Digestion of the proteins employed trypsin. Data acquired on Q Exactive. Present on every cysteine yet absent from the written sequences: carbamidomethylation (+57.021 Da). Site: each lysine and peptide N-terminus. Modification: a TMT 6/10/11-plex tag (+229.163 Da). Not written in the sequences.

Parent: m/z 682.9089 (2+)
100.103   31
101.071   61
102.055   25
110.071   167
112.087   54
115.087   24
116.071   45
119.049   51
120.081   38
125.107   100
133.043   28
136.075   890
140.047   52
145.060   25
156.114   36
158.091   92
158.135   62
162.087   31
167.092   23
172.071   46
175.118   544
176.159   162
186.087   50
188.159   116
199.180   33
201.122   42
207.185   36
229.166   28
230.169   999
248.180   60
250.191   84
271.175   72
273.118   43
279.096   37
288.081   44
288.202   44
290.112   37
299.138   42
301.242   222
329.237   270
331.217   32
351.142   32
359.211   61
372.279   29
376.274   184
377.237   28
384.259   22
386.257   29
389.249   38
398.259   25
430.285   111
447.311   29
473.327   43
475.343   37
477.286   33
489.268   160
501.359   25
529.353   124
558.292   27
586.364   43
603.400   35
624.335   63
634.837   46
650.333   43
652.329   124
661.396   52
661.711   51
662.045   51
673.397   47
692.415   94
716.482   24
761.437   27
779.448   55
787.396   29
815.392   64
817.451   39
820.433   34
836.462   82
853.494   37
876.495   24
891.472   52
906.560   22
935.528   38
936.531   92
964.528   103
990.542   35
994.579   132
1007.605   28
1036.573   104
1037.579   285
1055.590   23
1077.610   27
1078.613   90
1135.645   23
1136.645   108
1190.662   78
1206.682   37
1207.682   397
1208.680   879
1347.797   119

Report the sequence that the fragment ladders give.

For the precursor at m/z 682.9089 in charge state 2+, the neutral mass is 1363.803 Da.

The y ions, taken from the C-terminus, build up from water plus a proton (19.018):
y1 175.118: +156.100 = R
y2 288.202: +113.084 = L/I
y(n) 586.364: +298.162 = a gap (residues unknown)
y(n) 673.397: +87.033 = S
y(n) 935.528: +262.131 = a mass that would fit V + Y
y(n) 1036.573: +101.045 = T
MH+ minus the last y ion: 328.24 = V with the terminal +229.16

b series from the N-terminal end, starting value H+ (1.007):
b1 329.237: +328.230 = V with the terminal +229.16
b2 430.285: +101.048 = T
b3 529.353: +99.068 = V
b4 692.415: +163.062 = Y
b5 779.448: +87.033 = S
b6 836.462: +57.014 = G
b7 964.528: +128.066 = Q
b8 1077.610: +113.082 = L/I
Taking water and the last b ion from MH+ leaves 269.19 = a mass that would fit L/I + R

The assignment is VTVYSGQLIR, and calculation gives its mass as 1363.803 Da. The mass differences alone cannot distinguish L from I.

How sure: 99%
Interpreted peaks: imm. Q 101.07, imm. R-NH3 112.09, imm. Y 136.08, y1-NH3 158.09, y1 175.12, whole tag 230.17, y2-NH3 271.18, internal SGQ 273.12, y2 288.20, a1 301.24, b1 329.24, y3-NH3 384.26, b2 430.29, a3 501.36, b3 529.35, y5 586.36, y6 673.40, b4 692.42, b5-H2O 761.44, b5 779.45, b6 836.46, y8 935.53, a7 936.53, b7 964.53, y9 1036.57, b8 1077.61